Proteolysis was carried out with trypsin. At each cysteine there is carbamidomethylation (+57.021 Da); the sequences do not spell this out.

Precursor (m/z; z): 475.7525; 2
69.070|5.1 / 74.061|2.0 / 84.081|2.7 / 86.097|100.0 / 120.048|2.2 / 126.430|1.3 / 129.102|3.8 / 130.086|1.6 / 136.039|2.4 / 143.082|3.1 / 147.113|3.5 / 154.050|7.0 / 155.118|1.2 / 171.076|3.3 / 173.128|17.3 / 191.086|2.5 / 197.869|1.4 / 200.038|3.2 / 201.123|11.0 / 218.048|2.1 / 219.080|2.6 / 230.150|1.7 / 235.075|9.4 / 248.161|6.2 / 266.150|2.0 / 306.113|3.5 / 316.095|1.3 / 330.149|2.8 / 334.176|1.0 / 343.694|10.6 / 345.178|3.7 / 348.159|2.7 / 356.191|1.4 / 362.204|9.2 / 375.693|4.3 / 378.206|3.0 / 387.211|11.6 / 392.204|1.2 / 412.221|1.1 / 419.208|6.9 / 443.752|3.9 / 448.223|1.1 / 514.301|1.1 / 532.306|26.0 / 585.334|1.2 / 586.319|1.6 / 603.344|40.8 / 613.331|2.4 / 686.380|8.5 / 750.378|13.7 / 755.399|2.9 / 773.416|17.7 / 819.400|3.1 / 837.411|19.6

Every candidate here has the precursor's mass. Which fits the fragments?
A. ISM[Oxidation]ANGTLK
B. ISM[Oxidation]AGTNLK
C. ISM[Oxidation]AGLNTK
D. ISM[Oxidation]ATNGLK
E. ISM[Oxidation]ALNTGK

Best fit: C

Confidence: firm
Identified fragments: {"86.097": "imm(L/I)", "603.344": "y6", "532.306": "y5", "837.411": "y8", "773.416": "y8-CH4SO", "173.128": "a2", "750.378": "y7", "387.211": "y8-CH4SO++", "201.123": "b2", "343.694": "y7-CH4SO++", "235.075": "int. SM[Oxidation]", "362.204": "y3", "686.380": "y7-CH4SO", "419.208": "y8++", "248.161": "y2", "375.693": "y7++", "443.752": "prec-CH4SO++", "129.102": "y1-H2O", "345.178": "y3-NH3", "147.113": "y1", "306.113": "int. SM[Oxidation]A", "819.400": "y8-H2O", "330.149": "b3-H2O", "348.159": "b3", "84.081": "imm(K-NH3)", "219.080": "int. M[Oxidation]A", "191.086": "int. M[Oxidation]A-CO", "74.061": "imm(T)", "230.150": "y2-H2O", "586.319": "y6-NH3", "130.086": "y1-NH3", "356.191": "int. AGLN", "585.334": "y6-H2O", "514.301": "y5-H2O", "412.221": "b5-CH4SO"}